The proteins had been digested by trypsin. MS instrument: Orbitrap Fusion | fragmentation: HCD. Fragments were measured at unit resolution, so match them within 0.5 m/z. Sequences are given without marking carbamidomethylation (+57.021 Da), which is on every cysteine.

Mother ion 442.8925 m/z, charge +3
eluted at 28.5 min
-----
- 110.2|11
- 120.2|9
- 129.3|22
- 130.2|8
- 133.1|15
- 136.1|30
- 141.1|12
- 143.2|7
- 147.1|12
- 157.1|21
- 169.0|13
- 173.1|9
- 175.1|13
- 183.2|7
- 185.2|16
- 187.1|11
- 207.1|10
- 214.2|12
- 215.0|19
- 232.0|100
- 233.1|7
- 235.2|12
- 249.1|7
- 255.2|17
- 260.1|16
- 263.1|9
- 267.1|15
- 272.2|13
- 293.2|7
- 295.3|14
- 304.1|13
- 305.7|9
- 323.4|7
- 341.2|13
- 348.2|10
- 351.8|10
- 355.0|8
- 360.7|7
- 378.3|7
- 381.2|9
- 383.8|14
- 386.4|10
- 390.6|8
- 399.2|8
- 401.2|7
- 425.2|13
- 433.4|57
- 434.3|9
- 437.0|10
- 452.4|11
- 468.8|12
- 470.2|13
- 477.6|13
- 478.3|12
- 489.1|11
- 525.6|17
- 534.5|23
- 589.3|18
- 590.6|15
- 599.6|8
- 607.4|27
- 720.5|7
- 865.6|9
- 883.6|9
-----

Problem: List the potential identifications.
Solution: CVLAYIHEGHK (very strong, 99%)

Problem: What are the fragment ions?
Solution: 147.1 -> y1, 341.2 -> y3, 470.2 -> y4, 883.6 -> y7, 534.5 -> y9++, 260.1 -> b2, 267.1 -> y2-NH3, 323.4 -> y3-H2O, 452.4 -> y4-H2O, 433.4 -> y7-H2O++, 133.1 -> a1, 232.0 -> a2, 304.1 -> y5++ or b5++, 351.8 -> b6-H2O++ or y6-H2O++, 589.3 -> b5-H2O or y5-H2O, 607.4 -> y5 or b5, 437.0 -> p-H2O+++, 110.2 -> imm H, 136.1 -> imm Y

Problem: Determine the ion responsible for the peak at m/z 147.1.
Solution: That's y1 at m/z 147.1, in other words the last residue (K), charge 1+.

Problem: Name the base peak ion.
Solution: m/z 232.0 is assigned as a2, that is, the first 2 residues (CV), charge 1+, minus CO.

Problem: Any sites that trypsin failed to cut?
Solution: Missed sites: 0.

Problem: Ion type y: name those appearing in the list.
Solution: y1, y3, y4, y7 and y9.